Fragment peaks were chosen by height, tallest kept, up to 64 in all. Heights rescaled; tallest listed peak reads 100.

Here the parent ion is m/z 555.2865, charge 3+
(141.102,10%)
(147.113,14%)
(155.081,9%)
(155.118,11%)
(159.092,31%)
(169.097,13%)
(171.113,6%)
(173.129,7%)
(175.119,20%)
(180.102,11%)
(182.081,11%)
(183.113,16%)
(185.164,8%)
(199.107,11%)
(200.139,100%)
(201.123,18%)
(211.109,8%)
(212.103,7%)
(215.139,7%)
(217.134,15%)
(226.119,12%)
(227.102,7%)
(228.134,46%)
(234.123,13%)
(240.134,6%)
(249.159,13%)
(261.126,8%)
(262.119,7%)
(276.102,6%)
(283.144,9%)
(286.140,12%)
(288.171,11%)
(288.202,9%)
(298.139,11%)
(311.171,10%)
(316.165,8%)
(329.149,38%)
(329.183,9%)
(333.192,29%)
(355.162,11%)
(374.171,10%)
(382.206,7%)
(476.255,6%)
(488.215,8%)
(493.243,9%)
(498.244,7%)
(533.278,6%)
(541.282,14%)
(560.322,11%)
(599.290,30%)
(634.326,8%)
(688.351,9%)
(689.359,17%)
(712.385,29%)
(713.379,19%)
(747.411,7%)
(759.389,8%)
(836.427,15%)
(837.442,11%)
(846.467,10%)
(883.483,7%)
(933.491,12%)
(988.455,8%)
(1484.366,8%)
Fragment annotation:
- 147.11: y1
- 159.09: Imm-W
- 316.17: b3-NH3
- 333.19: b3
- 560.32: y5
- 689.36: y6
- 836.43: y7
- 933.49: y8
Sequence: FKGPAETPFEGGIWK
How sure: good, 90%
Molecular formula: C80H114N18O21; Precursor error: -1.8 ppm; Cleavages seen: 6 of 14; From protein: Ubiquitin-conjugating enzyme E2 8 (MMYC01_207664, A0A175VQ47); Protein positions: 77-91; Species: Madurella mycetomatis; Measured neutral mass: 1662.838 Da; Stretches of unproven order: F1-G3, P4-T7, G11-W14

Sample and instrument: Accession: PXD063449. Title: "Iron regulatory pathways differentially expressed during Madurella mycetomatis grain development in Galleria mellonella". Sample: Madurella mycetomatis. Experimental condition: strain: MM55; material: mycelia; treatment: iron limitation; time: 7 days; medium: iron-deplete yeast nitrogen base with glucose and glutamine, pH 6.5; extract: SDS lysate, FASP tryptic digest. Digestion was done with trypsin. Tandem mass spectra were obtained on Q Exactive by means of HCD fragmentation.